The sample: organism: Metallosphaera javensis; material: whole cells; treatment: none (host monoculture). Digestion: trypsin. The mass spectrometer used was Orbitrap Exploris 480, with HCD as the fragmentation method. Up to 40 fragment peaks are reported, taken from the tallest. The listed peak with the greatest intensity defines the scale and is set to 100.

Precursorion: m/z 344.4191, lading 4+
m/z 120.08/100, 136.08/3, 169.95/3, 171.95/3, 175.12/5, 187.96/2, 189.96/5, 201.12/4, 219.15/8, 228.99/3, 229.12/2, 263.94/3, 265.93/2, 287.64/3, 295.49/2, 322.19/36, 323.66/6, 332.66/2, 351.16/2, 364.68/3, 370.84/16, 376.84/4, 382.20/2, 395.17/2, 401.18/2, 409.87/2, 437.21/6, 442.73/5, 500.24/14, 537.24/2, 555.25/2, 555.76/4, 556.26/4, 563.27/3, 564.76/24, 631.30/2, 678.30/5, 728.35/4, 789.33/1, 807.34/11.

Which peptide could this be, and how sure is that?
FVEDRPGHDFR (firm, 99%)

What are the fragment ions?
{"120.08": "immonium F", "175.12": "y1", "201.12": "internal VE-CO", "219.15": "a2", "229.12": "internal VE", "287.64": "y4++", "295.49": "y7+++", "322.19": "y2", "364.68": "y6++", "376.84": "y9+++", "401.18": "internal EDR", "409.87": "y10+++", "437.21": "y3", "442.73": "y7++", "500.24": "y8++", "555.76": "y9-H2O++", "556.26": "y4-H2O", "564.76": "y9++", "631.30": "y5", "728.35": "y6"}

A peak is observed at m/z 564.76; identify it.
Ion y9++ is the peak at m/z 564.76: the last 9 residues (EDRPGHDFR), charge 2+.

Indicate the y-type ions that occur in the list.
y1, y2, y3, y4, y5, y6, y7, y8, y9 and y10.

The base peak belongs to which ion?
m/z 120.08 is assigned as immonium F, that is, the immonium ion of phenylalanine.

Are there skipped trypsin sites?
Count: 0.